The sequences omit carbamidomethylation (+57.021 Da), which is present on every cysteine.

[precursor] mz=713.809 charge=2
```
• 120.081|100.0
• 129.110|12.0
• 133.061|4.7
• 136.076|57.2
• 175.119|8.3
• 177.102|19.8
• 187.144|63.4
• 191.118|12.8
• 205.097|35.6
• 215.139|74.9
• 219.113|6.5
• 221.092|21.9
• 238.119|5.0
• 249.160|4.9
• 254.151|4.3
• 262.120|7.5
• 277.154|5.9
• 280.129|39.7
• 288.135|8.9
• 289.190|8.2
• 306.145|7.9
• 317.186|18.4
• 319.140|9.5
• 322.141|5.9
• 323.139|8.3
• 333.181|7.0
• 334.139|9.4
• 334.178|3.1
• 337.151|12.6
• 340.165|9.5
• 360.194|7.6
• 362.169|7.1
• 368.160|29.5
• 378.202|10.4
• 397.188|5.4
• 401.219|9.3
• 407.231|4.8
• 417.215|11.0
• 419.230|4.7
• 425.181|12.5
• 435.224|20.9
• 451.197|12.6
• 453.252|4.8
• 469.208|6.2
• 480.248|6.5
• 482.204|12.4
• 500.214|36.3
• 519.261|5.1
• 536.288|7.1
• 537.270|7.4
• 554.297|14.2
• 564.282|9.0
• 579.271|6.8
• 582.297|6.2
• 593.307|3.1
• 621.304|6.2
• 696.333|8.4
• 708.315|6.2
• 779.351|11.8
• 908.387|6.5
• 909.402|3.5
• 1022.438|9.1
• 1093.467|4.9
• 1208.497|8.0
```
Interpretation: FADANEAESWMR (0.95)
Explained intensity: 22%
Backbone bonds with an ion: 8 of 11
Protein match: Spectrin alpha chain, non-erythrocytic 1 (SPTAN1, Q13813)
Position in protein: 896-907
Organism: Homo sapiens
Order not shown by the fragments: F1-A2, S9-M11
Fragment assignments:
```
• 120.081|100.0 = imm(F)
• 129.110|12.0 = none
• 133.061|4.7 = none
• 136.076|57.2 = none
• 175.119|8.3 = y1
• 177.102|19.8 = none
• 187.144|63.4 = none
• 191.118|12.8 = a2
• 205.097|35.6 = none
• 215.139|74.9 = none
• 219.113|6.5 = b2
• 221.092|21.9 = none
• 238.119|5.0 = none
• 249.160|4.9 = none
• 254.151|4.3 = none
• 262.120|7.5 = none
• 277.154|5.9 = none
• 280.129|39.7 = none
• 288.135|8.9 = none
• 289.190|8.2 = none
• 306.145|7.9 = a3
• 317.186|18.4 = none
• 319.140|9.5 = none
• 322.141|5.9 = none
• 323.139|8.3 = none
• 333.181|7.0 = none
• 334.139|9.4 = b3
• 334.178|3.1 = none
• 337.151|12.6 = none
• 340.165|9.5 = none
• 360.194|7.6 = none
• 362.169|7.1 = none
• 368.160|29.5 = none
• 378.202|10.4 = none
• 397.188|5.4 = none
• 401.219|9.3 = none
• 407.231|4.8 = none
• 417.215|11.0 = none
• 419.230|4.7 = none
• 425.181|12.5 = none
• 435.224|20.9 = none
• 451.197|12.6 = none
• 453.252|4.8 = none
• 469.208|6.2 = none
• 480.248|6.5 = none
• 482.204|12.4 = none
• 500.214|36.3 = none
• 519.261|5.1 = none
• 536.288|7.1 = none
• 537.270|7.4 = none
• 554.297|14.2 = none
• 564.282|9.0 = none
• 579.271|6.8 = y4
• 582.297|6.2 = none
• 593.307|3.1 = none
• 621.304|6.2 = none
• 696.333|8.4 = none
• 708.315|6.2 = y5
• 779.351|11.8 = y6
• 908.387|6.5 = y7
• 909.402|3.5 = none
• 1022.438|9.1 = y8
• 1093.467|4.9 = y9
• 1208.497|8.0 = y10
```

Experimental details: Sampled organism(s): Homo sapiens. Sample details: material: brain tissue, entorhinal cortex; clinical group: Alzheimer's disease (Braak stage III-IV); extract: NAS-d3 chemical acetylation, unenriched peptides (global proteome and acetylome). Proteins were proteolysed with trypsin. Fragmentation: HCD; instrument: Q Exactive HF.